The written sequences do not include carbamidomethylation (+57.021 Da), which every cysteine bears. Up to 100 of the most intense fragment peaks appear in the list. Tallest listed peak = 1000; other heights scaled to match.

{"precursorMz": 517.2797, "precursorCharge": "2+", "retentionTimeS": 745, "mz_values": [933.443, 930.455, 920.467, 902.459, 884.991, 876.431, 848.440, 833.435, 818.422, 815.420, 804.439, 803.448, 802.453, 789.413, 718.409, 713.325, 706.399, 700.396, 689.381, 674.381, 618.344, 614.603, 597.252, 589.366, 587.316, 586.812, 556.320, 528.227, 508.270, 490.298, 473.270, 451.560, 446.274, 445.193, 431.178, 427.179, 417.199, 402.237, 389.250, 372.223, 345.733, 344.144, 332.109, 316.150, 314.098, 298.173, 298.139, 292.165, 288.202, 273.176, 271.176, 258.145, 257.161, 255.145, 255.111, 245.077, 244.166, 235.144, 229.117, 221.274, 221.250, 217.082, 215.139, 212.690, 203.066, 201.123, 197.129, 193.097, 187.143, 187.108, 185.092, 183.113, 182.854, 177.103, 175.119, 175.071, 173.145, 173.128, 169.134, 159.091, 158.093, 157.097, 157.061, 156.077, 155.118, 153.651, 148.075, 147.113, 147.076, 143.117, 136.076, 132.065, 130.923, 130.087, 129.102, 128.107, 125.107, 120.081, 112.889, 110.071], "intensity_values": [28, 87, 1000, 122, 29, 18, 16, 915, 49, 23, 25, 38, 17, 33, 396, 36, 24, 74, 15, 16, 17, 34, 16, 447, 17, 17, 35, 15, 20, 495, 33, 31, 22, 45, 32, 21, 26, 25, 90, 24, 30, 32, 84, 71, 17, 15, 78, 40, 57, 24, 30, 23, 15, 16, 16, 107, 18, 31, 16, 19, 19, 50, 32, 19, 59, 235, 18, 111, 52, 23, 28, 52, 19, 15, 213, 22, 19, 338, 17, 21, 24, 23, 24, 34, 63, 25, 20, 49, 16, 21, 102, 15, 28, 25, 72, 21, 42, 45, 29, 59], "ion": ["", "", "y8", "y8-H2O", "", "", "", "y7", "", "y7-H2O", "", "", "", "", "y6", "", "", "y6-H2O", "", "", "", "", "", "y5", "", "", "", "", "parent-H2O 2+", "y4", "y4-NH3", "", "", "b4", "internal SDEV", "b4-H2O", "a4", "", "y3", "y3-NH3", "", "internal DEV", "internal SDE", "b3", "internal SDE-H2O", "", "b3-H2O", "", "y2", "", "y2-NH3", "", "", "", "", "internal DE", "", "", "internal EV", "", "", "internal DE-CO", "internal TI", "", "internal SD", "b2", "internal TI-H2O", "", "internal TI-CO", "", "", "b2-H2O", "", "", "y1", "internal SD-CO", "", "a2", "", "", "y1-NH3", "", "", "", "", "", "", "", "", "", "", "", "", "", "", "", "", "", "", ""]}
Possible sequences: {"LSDEVTTIR": "99%"}
Modified residues: none
Theoretical neutral mass: 1032.5451 Da
Mass error: -0.3 ppm
From protein: Phosphoenolpyruvate carboxykinase (ATP) (PCK1, P10963)
Residues: 26-34
Observed mass: 1032.545 Da
Order not shown by the fragments: none

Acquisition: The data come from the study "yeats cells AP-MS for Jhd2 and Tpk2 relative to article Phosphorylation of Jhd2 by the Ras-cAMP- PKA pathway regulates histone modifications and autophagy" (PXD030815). The biological source of the sample is Saccharomyces cerevisiae. Sample conditions: material: affinity-purified protein complexes from cell lysate; medium: YPD rich medium; time: grown to OD600 1.0; extract: anti-FLAG or IgG bead affinity purification, on-bead trypsin digest. The protein sample was treated with trypsin for digestion. Spectra were recorded on Q Exactive HF using HCD fragmentation.